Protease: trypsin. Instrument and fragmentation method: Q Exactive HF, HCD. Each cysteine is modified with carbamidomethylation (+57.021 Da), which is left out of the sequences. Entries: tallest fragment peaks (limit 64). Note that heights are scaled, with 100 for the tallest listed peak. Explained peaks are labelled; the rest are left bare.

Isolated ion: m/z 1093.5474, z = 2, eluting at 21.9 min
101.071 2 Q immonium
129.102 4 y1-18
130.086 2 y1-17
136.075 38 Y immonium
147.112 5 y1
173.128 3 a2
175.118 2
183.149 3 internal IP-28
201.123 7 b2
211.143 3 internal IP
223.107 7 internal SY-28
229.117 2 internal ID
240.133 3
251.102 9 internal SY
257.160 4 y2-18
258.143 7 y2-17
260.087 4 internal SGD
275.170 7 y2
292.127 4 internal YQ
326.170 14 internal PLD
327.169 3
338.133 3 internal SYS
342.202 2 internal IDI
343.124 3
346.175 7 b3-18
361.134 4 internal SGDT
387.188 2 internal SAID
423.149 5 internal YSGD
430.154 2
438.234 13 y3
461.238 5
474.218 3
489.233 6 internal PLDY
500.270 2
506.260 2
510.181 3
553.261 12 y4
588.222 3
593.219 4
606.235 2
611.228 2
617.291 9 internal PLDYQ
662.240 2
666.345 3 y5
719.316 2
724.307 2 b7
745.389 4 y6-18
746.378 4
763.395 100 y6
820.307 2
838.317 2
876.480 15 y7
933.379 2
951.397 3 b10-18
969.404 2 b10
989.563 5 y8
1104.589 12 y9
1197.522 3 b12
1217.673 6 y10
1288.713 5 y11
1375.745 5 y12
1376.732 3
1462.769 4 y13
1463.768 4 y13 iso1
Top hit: ISYSGDTSSAIDIIPLDYQK - very high
Matched intensity: 87%
Cleavages seen: 14 of 19
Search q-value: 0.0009
Residues whose order the peaks leave open: I1-S2, Y3-T7